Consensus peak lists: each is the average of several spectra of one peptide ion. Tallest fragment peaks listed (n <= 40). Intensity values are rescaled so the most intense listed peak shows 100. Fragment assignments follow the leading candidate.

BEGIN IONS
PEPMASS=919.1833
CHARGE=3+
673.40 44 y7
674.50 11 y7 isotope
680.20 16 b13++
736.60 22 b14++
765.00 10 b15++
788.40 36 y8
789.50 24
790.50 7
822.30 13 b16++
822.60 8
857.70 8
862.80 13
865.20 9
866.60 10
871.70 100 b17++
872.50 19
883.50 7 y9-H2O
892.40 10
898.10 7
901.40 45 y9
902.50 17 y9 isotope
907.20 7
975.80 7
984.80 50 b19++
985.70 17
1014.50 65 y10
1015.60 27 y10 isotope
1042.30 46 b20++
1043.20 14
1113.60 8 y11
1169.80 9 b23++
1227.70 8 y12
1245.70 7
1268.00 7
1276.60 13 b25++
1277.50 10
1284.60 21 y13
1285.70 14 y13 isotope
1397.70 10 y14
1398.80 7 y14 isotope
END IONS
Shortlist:
1. HKPEILAPASSNIIGNVLIDPSATIGK: 90%
Modified residues: none
Monoisotopic mass: 2754.5280 Da
Bonds covered: 10 of 26
Source protein: Mannose-1-phosphate guanyltransferase (mpg1, O74484)
Species: Schizosaccharomyces pombe

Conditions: Sample organism: Schizosaccharomyces pombe. Fragmentation method: CID. Low-resolution MS/MS; allow 0.5 m/z on fragment masses.